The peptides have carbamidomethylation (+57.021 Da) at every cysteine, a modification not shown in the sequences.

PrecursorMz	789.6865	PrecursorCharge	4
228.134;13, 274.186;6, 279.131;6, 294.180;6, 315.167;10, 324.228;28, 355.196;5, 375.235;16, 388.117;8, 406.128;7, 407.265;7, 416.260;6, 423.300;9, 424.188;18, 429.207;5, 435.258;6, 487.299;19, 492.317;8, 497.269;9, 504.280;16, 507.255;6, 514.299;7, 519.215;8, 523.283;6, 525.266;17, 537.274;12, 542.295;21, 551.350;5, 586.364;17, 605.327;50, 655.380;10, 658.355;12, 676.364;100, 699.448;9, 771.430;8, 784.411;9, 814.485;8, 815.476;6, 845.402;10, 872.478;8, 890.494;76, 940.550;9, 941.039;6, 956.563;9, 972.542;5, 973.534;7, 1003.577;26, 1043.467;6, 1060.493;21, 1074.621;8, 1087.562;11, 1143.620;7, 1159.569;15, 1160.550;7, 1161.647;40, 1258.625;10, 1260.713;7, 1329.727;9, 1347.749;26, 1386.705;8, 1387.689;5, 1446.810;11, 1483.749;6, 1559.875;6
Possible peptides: {"GGISNILEEM[Oxidation]VVQPLLVSVSALTLATETVR": 0.99}
Mods: oxidation on M10
Chemical formula: C138H239N35O46S
Calculated mass: 3154.7159 Da
Precursor error: +0.3 ppm
Explained intensity: 76%
Protein: T-complex protein 1 subunit delta (Cct4, P80315)
Taxon: Mus musculus
Order not shown by the fragments: G1-I3, E9-M10, T23-L24, V29-R30
Explained peaks:
228.134;13 <b3+>, 274.186;6 <y2+>, 279.131;6 <none>, 294.180;6 <none>, 315.167;10 <b4+>, 324.228;28 <internal-PLL>, 355.196;5 <none>, 375.235;16 <y3+>, 388.117;8 <internal-EEM[Oxidation]-H2O>, 406.128;7 <internal-EEM[Oxidation]>, 407.265;7 <none>, 416.260;6 <none>, 423.300;9 <internal-PLLV>, 424.188;18 <none>, 429.207;5 <b5+>, 435.258;6 <none>, 487.299;19 <none>, 492.317;8 <none>, 497.269;9 <none>, 504.280;16 <y4+>, 507.255;6 <none>, 514.299;7 <a6+>, 519.215;8 <internal-LEEM[Oxidation]>, 523.283;6 <none>, 525.266;17 <b6-NH3+>, 537.274;12 <none>, 542.295;21 <b6+>, 551.350;5 <none>, 586.364;17 <none>, 605.327;50 <y5+>, 655.380;10 <b7+>, 658.355;12 <y6-H2O+>, 676.364;100 <y6+>, 699.448;9 <none>, 771.430;8 <y7-H2O+>, 784.411;9 <b8+>, 814.485;8 <none>, 815.476;6 <none>, 845.402;10 <none>, 872.478;8 <y8-H2O+>, 890.494;76 <y8+>, 940.550;9 <y18-H2O++>, 941.039;6 <y18-NH3++>, 956.563;9 <none>, 972.542;5 <none>, 973.534;7 <none>, 1003.577;26 <y9+>, 1043.467;6 <b10-NH3+>, 1060.493;21 <b10+>, 1074.621;8 <y10+>, 1087.562;11 <none>, 1143.620;7 <y11-H2O+>, 1159.569;15 <b11+>, 1160.550;7 <none>, 1161.647;40 <y11+>, 1258.625;10 <b12+>, 1260.713;7 <y12+>, 1329.727;9 <y13-H2O+>, 1347.749;26 <y13+>, 1386.705;8 <b13+>, 1387.689;5 <none>, 1446.810;11 <y14+>, 1483.749;6 <b14+>, 1559.875;6 <y15+>

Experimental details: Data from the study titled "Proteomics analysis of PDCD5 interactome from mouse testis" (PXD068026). In terms of species, the sample is from Mus musculus. The study identifies proteins that interact with PDCD5 in mouse testis. PDCD5 was immunoprecipitated from wild type mouse testis and the co-purified proteins were identified by LC-MS/MS. Experimental condition: material: testis; genotype: wild type; extract: PDCD5 immunoprecipitate. Proteins were cut into peptides with trypsin. The mass spectrometer was Q Exactive Plus. Fragment m/z values are singly charged equivalents where a charge could be assigned, and as recorded otherwise.